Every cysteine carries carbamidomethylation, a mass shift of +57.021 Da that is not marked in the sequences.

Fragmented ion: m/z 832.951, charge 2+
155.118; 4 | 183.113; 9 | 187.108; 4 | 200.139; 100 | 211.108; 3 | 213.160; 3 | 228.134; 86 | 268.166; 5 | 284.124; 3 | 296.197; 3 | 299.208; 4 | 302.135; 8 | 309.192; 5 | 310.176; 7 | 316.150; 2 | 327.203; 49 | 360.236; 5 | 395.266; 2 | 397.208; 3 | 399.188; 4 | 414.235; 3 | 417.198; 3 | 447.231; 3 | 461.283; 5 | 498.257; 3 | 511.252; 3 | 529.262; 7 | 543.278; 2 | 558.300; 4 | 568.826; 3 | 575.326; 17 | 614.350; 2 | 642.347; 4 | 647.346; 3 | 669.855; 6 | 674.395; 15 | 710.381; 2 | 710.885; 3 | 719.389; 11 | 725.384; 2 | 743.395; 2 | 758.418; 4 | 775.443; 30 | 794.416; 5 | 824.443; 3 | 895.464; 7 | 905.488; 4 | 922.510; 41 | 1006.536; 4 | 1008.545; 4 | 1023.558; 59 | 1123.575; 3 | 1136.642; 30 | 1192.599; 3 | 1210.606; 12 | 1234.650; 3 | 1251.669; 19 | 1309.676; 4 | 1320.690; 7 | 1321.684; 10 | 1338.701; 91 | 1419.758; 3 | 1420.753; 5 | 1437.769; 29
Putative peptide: NLVSDLTFTVNTGRK
Posterior probability: 50%
Competing matches: NIVSDLTFTVNTGRK (prob. 50%)
Assigned peaks (best match): a2 at 200.14; y12 at 1338.70; b2 at 228.13; y9 at 1023.56; b3 at 327.20; y8 at 922.51; y7 at 775.44; y10 at 1136.64; y13 at 1437.77; y11 at 1251.67; y5 at 575.33; y6 at 674.40; y13++ at 719.39; y12-NH3 at 1321.68; int VSD at 302.14; b3-NH3 at 310.18; y12-H2O at 1320.69; b5 at 529.26; y12++ at 669.86; y4 at 461.28; y3 at 360.24; b3-H2O at 309.19; y13-NH3 at 1420.75; y5-NH3 at 558.30; a3 at 299.21; y9-NH3 at 1006.54; y8-NH3 at 905.49; b6 at 642.35; y7-NH3 at 758.42; int VS at 187.11; b5-H2O at 511.25; parent-NH3++ at 824.44; y10++ at 568.83; b4 at 414.24; int SDLT at 417.20; int VSD-H2O at 284.12; y11-NH3 at 1234.65; b4-NH3 at 397.21; y13-H2O++ 13C at 710.89; y13-H2O at 1419.76; int LV at 213.16; b2-NH3 at 211.11; y13-H2O++ at 710.38; b7 at 743.40; a6 at 614.35; int SDL at 316.15; b7-H2O at 725.38

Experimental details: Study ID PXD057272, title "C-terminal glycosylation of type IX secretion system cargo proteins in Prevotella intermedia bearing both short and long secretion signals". The sample was taken from Prevotella intermedia ATCC 25611 = DSM 20706. Conditions of this sample: strain: ATCC 25611; medium: brain-heart infusion and tryptic soy broth with hemin, vitamin K and cysteine; time: 24 h growth. Proteins were proteolysed with trypsin. For these measurements the instrument was Orbitrap Fusion Lumos.